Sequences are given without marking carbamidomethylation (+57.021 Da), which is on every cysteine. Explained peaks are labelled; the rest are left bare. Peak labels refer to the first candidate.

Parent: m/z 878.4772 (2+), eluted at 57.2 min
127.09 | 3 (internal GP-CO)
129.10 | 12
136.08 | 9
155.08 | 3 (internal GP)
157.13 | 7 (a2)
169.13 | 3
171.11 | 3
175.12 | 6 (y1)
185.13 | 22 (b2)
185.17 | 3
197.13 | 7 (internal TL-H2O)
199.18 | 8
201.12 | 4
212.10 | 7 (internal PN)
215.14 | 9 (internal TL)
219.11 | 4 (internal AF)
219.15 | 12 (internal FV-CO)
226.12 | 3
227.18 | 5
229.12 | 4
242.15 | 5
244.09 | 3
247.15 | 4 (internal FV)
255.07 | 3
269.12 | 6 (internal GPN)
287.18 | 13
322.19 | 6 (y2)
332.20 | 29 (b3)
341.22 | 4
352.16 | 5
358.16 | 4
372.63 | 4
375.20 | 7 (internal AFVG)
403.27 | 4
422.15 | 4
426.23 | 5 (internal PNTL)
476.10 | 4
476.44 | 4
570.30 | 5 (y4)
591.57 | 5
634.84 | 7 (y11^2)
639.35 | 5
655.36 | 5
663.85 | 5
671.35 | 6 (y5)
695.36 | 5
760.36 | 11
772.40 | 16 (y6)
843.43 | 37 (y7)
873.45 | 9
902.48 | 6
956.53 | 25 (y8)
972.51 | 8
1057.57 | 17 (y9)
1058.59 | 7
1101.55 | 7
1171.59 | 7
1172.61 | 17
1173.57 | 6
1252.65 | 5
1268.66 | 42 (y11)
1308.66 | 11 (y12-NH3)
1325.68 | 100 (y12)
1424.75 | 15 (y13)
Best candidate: IAFVGPNTLATTTFFR, 99%
PTMs: none | Share of listed intensity explained: 66% | Bond coverage: 12 of 15 | Organism: Anaerostipes caccae | Precursor neutral mass: 1754.940 Da

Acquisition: Species in the dataset: Anaerostipes caccae and Pseudoramibacter alactolyticus. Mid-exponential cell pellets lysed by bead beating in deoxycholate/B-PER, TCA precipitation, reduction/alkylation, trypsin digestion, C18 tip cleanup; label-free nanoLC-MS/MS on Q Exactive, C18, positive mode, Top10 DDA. Experimental condition: material: cells; time: mid-exponential phase. Proteolytic enzyme: trypsin. MS/MS on Q Exactive, fragmentation by HCD.